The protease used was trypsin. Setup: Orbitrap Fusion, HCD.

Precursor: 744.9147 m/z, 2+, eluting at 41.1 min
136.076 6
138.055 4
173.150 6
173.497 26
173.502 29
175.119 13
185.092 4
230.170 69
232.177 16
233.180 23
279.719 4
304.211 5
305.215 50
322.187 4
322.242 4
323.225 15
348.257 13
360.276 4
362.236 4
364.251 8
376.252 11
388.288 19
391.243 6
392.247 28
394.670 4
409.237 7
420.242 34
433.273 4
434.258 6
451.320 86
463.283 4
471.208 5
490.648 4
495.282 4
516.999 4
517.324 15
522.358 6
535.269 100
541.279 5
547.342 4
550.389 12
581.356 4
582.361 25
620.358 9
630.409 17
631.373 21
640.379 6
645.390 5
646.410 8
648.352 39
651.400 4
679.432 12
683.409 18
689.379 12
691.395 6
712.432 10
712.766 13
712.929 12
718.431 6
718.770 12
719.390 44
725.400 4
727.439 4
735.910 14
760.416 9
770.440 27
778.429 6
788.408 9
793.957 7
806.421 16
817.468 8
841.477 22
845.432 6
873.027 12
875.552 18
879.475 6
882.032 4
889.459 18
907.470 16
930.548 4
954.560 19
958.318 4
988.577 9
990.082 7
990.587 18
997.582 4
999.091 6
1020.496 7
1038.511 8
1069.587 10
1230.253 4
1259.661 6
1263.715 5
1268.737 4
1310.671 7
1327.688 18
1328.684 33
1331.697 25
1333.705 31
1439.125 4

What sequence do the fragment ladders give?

A precursor at m/z 744.9147 with charge 2+ means a neutral mass of 1487.815 Da.

The y series goes from the C-terminus, and its starting value is water plus a proton (19.018):
y1 451.320: +432.302 = K(+304.21)
y2 582.361: +131.041 = M
y3 683.409: +101.048 = T
y4 770.440: +87.031 = S
y5 841.477: +71.037 = A
y6 954.560: +113.083 = L/I
y7 1069.587: +115.027 = D
How far from the last y ion to MH+? 419.24 = D with the terminal +304.21

In the b series, reading runs from the N-terminus and begins at a proton (1.007):
b1 420.242: +419.235 = D with the terminal +304.21
b2 535.269: +115.027 = D
b3 648.352: +113.083 = L/I
b4 719.390: +71.038 = A
b5 806.421: +87.031 = S
b6 907.470: +101.049 = T
b7 1038.511: +131.041 = M
MH+ less water exceeds the last b ion by 432.30, corresponding to K(+304.21)

Sequence matched: [TMTpro]-DDLASTMK[TMTpro] (theoretical mass 1487.815 Da). Note that the steps do not separate L from I.

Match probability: 99%
Annotated peaks: 305.215 [tag ion]; 392.247 [a1]; 420.242 [b1]; 451.320 [y1]; 535.269 [b2]; 582.361 [y2]; 620.358 [a3]; 648.352 [b3]; 683.409 [y3]; 691.395 [a4]; 719.390 [b4]; 735.910 [precursor-H2O++]; 770.440 [y4]; 778.429 [a5]; 788.408 [b5-H2O]; 806.421 [b5]; 841.477 [y5]; 879.475 [a6]; 889.459 [b6-H2O]; 907.470 [b6]; 954.560 [y6]; 1020.496 [b7-H2O]; 1038.511 [b7]; 1069.587 [y7]